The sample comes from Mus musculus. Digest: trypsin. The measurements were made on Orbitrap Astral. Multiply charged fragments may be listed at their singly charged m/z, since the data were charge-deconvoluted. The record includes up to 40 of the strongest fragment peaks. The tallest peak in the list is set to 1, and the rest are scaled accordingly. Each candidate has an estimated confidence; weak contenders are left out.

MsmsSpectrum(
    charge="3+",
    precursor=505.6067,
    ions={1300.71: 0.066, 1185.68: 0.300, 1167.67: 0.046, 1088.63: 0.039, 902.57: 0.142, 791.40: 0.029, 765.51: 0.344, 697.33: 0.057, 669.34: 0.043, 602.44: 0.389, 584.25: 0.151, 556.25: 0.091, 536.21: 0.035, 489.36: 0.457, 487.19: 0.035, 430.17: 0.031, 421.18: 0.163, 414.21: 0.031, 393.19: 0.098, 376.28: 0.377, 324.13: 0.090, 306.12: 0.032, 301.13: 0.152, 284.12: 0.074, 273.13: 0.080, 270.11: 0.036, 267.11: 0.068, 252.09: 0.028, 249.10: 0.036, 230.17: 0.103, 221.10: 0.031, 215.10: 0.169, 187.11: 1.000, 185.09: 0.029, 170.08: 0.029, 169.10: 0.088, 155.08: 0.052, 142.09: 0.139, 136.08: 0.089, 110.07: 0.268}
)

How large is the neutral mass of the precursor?
Subtract 1.00728 from the m/z and multiply the result by 3: 1513.798 Da.

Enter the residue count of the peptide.
The peptide is 11 residues long.

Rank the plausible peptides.
DVDPGEHYIIK(tmt)
Confidence in the match: 99%

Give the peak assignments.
{"a2": 187.11, "y2": 489.36, "y3": 602.44, "y1": 376.28, "y4": 765.51, "y8": 1185.68, "imm H": 110.07, "b2": 215.10, "PGEH internal": 421.18, "HY internal": 301.13, "PGEHY internal": 584.25, "y5": 902.57, "intact tag": 230.17, "GEH internal": 324.13, "imm Y": 136.08, "HY-CO internal": 273.13, "PGE internal": 284.12, "EH internal": 267.11, "y9": 1300.71, "PGEHYI internal": 697.33, "PG internal": 155.08, "y8-H2O": 1167.67, "y7": 1088.63, "DPG internal": 270.11, "EH-H2O internal": 249.10, "GEHY internal": 487.19, "GEH-H2O internal": 306.12, "HYI internal": 414.21, "EHY internal": 430.17}

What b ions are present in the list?
b2.

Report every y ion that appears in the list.
y1, y2, y3, y4, y5, y7, y8 and y9.

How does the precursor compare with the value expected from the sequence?
Error +0.2 ppm vs. calculated m/z 505.6066.

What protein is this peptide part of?
Arginase-1 (Arg1, Q61176), residues 181 to 191.